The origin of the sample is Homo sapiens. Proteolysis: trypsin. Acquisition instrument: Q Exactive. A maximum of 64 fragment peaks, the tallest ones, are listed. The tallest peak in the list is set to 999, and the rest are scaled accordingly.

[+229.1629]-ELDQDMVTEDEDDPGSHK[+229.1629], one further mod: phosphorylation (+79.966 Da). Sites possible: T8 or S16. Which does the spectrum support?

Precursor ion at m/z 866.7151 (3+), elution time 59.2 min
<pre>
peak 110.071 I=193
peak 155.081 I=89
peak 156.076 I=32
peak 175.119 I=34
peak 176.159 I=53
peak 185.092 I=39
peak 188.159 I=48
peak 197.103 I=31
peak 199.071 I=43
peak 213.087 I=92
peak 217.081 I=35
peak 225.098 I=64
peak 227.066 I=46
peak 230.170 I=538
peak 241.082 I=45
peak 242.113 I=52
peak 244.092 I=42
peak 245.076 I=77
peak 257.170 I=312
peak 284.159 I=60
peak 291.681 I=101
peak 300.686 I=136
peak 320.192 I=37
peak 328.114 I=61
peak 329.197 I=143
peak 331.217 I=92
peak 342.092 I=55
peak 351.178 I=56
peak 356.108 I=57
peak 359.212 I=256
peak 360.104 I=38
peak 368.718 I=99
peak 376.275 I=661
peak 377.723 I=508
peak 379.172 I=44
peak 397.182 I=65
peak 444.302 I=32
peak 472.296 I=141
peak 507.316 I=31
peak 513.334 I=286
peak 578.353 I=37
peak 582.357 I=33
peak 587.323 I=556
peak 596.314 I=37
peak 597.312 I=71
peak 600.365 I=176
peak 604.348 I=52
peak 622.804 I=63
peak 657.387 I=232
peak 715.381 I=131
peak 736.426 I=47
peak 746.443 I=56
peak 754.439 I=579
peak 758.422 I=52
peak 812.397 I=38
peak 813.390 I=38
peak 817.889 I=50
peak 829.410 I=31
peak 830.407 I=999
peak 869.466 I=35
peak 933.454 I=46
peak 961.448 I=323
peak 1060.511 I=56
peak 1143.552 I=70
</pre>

The evidence from y5++ at 377.723, y4 at 657.387 and y5 at 754.439 fits T8 and not S16. With the modification at T8, the peptide reads [+229.1629]-ELDQDMVT[+79.9663]EDEDDPGSHK[+229.1629].

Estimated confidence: 0.99
Fragment matches: 110.071 imm H, 155.081 int PG, 185.092 int DP-CO, 197.103 int SH-CO, 213.087 int DP, 217.081 int ED-CO, 225.098 int SH, 227.066 int ED-H2O, 230.170 cleaved tag, 242.113 int PGS, 244.092 int DQ, 245.076 int ED, 257.170 y2++, 291.681 y3-H2O++, 300.686 y3++, 320.192 y4-H2O++, 328.114 int DDP, 329.197 y4++, 331.217 a1, 342.092 int DED-H2O, 359.212 b1, 360.104 int DED, 368.718 y5-H2O++, 376.275 y1, 377.723 y5++, 379.172 int PGSH, 444.302 a2, 472.296 b2, 513.334 y2, 582.357 y3-H2O, 587.323 b3, 600.365 y3, 657.387 y4, 715.381 b4, 736.426 y5-H2O, 754.439 y5, 812.397 b5-H2O, 830.407 b5, 869.466 y6, 933.454 a6, 961.448 b6, 1060.511 b7, 1143.552 b8-H3PO4